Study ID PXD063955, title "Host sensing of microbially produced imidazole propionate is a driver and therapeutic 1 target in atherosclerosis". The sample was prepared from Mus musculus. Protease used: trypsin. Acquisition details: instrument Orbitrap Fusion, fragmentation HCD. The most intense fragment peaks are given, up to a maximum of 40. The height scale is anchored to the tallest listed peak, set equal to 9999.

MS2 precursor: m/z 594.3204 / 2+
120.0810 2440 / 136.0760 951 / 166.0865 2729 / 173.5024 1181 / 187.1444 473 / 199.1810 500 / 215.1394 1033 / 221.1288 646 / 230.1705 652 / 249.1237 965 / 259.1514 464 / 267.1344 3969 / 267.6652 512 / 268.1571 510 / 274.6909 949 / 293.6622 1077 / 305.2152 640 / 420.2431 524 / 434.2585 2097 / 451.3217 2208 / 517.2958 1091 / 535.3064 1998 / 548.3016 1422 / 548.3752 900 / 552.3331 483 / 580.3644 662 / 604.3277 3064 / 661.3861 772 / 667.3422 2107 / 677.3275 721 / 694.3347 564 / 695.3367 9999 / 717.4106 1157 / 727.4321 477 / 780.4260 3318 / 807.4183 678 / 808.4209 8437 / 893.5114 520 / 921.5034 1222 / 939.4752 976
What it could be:
1) (tmtpro)-ETC(cam)LITF [firm]
Modifications: a TMTpro tag on the N-terminus and carbamidomethylation on C3; Chemical formula: C47[13C]7H87N9[15N]2O16S; Theoretical neutral mass: 1186.6229 Da; Precursor error: +2.9 ppm; Matched intensity: 67%; Cleavages seen: 6 of 6; Protein: Staphylococcal nuclease domain-containing protein 1 (Snd1, Q78PY7); Position in protein: 547-553; Precursor neutral mass: 1186.626 Da; Residues whose order the peaks leave open: none
Annotated peaks:
m/z 120.0810: imm. F
m/z 166.0865: y1
m/z 187.1444: int IT-CO
m/z 215.1394: int IT
m/z 249.1237: y2-H2O
m/z 267.1344: y2
m/z 305.2152: tag ion
m/z 434.2585: b1
m/z 517.2958: b2-H2O
m/z 535.3064: b2
m/z 667.3422: a3
m/z 677.3275: b3-H2O
m/z 695.3367: b3
m/z 780.4260: a4
m/z 808.4209: b4
m/z 893.5114: a5
m/z 921.5034: b5